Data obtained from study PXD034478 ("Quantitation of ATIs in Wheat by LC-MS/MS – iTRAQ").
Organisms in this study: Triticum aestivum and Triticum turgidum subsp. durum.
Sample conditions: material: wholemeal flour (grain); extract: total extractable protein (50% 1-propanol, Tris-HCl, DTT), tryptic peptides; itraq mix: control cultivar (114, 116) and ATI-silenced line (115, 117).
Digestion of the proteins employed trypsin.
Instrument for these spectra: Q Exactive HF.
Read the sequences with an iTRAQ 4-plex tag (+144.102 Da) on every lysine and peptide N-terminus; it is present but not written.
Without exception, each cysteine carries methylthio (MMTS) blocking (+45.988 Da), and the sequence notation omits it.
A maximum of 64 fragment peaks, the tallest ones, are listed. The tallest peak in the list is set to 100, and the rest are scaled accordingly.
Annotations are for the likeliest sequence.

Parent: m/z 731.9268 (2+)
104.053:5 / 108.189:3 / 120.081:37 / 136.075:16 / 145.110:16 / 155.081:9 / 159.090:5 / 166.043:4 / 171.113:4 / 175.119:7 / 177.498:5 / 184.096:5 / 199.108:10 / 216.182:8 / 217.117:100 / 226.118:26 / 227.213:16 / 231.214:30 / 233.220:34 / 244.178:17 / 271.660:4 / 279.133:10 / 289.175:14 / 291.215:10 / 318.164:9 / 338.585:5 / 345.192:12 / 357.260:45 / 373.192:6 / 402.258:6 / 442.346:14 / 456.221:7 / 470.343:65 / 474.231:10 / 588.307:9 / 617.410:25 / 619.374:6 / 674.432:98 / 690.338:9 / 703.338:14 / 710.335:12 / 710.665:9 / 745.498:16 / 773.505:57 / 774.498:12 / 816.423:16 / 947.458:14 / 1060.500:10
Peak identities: y2 217.12, b5 674.43, b3 470.34, b6 773.51, b2 357.26, Imm-F 120.08, int PGA 226.12, b4 617.41, b1 244.18, cleaved tag 145.11, a3 442.35, y2-H2O 199.11, int PGAFT 474.23, y3 318.16, int PG 155.08, y7 690.34, a1 216.18
Leading candidate: VILFGVPGAFTPT
Probability: 99%
Modifications: only the fixed ones
Chemical formula: C69[13C]3H111N14[15N]O17
Cleavages seen: 8 of 12
Precursor neutral mass: 1461.839 Da
Order not fixed by the main ion series: P7-F10, P12-T13